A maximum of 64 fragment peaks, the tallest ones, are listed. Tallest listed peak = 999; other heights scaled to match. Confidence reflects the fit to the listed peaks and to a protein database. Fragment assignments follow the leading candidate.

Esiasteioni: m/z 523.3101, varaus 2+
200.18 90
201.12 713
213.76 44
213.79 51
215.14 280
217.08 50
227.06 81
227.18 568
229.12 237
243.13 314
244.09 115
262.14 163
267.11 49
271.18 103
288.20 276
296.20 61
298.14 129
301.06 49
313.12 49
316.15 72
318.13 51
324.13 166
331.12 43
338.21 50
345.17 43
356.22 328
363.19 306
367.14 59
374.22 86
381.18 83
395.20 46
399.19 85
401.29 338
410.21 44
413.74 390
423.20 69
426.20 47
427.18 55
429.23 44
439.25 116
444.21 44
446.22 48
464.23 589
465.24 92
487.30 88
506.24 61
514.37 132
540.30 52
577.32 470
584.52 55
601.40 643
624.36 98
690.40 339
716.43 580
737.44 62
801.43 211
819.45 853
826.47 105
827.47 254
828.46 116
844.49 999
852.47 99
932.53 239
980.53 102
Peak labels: y7 819.45 | y4 464.23 | y5 577.32 | y6 690.40 | b3 356.22 | y3 363.19 | y8 932.53 | y7-H2O 801.43 | y2 262.14 | int. TTD 318.13 | b3-H2O 338.21 | y4-H2O 446.22 | y3-H2O 345.17
Proposed sequence: LLEIITTDK (prob. 99%)
Mods: none | Theoretical neutral mass: 1044.6067 Da | Error: -1.0 ppm | Bonds covered: 7 of 8 | Source protein: Trifunctional enzyme subunit alpha, mitochondrial (Hadha, Q64428) | Protein positions: 508-516 | Protein's organism: Rattus norvegicus | Measured neutral mass: 1044.606 Da | Specificity: one end was not made by the enzyme | Stretches of unproven order: D8-K9

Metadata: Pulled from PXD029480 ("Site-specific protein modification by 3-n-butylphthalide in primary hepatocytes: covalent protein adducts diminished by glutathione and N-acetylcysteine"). Sampled organism(s): Rattus norvegicus. The study compares the hepatotoxicity of 3-n-butylphthalide and its major metabolites in primary human and rat hepatocytes, and maps covalent protein adducts formed by the reactive metabolite 3-OH-NBP. It also tests whether glutathione or N-acetylcysteine reduces these adducts. The single deposited run appears to be a control sample from rat hepatocytes. Enzyme: trypsin. The data come from Q Exactive HF-X.